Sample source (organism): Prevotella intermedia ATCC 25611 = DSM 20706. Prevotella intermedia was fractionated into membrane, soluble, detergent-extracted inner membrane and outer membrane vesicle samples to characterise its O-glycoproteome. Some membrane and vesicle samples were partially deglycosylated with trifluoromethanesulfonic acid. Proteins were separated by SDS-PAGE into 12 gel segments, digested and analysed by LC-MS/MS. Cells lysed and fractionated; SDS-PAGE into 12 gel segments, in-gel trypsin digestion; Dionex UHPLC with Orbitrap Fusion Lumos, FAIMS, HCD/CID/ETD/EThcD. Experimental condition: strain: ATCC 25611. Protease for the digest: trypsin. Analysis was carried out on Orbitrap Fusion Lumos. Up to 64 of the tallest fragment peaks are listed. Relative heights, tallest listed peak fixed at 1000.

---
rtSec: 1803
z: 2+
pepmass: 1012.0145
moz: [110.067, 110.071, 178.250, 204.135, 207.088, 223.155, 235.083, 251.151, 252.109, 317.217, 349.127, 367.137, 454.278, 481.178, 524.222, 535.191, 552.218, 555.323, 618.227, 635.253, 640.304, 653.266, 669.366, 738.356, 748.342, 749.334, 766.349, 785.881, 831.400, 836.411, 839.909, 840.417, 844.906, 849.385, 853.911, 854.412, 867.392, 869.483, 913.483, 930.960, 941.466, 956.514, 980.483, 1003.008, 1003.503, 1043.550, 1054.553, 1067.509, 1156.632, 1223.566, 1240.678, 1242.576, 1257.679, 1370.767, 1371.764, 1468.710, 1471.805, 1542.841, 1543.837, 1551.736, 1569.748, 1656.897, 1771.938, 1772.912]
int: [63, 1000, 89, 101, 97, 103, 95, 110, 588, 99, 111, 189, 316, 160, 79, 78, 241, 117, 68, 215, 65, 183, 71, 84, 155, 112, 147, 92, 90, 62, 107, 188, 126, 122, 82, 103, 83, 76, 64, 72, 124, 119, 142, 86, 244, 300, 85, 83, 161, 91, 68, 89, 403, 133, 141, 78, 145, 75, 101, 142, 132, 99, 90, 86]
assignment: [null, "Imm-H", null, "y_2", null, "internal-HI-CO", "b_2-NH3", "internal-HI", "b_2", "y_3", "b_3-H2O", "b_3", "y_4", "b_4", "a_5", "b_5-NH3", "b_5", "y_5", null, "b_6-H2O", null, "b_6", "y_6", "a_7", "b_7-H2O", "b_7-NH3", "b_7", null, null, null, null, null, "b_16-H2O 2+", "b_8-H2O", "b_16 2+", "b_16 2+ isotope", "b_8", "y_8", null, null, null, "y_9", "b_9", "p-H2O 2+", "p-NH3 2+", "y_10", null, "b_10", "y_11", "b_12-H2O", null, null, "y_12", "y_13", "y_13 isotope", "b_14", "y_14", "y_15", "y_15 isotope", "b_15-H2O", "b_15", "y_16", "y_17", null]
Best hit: HNDNATITLSSSLNTHIGK
How sure: 99%
PTMs: none | Formula: C84H139N27O31 | Theoretical neutral mass: 2022.0130 Da | Share of listed intensity explained: 84% | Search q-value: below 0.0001 | Measured neutral mass: 2022.014 Da | Order not fixed by the main ion series: H1-N2, S12-L13, G18-K19